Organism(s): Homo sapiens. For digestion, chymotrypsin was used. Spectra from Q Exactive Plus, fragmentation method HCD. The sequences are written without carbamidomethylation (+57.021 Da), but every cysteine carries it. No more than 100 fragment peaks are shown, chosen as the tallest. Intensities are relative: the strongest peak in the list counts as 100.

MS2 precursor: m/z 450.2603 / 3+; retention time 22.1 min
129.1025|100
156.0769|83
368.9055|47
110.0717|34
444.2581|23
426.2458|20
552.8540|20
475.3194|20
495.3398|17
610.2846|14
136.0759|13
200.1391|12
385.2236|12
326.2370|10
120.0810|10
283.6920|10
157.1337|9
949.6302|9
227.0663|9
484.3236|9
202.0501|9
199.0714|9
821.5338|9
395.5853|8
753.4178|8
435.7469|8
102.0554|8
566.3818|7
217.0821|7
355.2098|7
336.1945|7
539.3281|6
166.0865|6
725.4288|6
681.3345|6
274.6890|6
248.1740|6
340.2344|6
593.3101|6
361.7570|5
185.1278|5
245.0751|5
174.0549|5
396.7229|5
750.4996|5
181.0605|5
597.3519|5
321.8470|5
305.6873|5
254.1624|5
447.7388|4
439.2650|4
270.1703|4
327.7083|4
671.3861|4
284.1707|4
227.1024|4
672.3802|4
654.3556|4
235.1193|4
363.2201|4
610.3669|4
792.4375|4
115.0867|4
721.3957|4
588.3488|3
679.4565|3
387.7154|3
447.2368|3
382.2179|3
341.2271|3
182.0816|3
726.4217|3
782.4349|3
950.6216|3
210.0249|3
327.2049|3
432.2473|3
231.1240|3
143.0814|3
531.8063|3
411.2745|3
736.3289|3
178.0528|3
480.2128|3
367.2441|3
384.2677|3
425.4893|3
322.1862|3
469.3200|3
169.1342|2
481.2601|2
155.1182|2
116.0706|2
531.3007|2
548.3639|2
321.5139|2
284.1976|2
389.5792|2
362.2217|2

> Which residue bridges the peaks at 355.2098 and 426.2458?
Gap of 71.0360 observed, consistent with residue mass 71.0371 for alanine (A).

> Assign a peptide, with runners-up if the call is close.
1. EDPRIKAIAAKH	very high, 99%

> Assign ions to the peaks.
y1 156.08 | y2 284.17 | y3 355.21 | y4 426.25 | y5 539.33 | y5++ 270.17 | y6 610.37 | y6++ 305.69 | y10++ 552.85 | y10+++ 368.91 | b2 245.08 | b11++ 597.35 | b2-H2O 227.07 | b4-H2O 480.21 | b5-H2O 593.31 | b6-H2O 721.40 | b7-H2O 792.44 | b7-H2O++ 396.72 | b11-H2O++ 588.35 | a1 102.06 | a2 217.08 | precursor-H2O+++ 444.26 | int. AIAA 327.20 | int. PRI 367.24 | int. PRIK 495.34 | int. PRIKAI 679.46 | imm(H) 110.07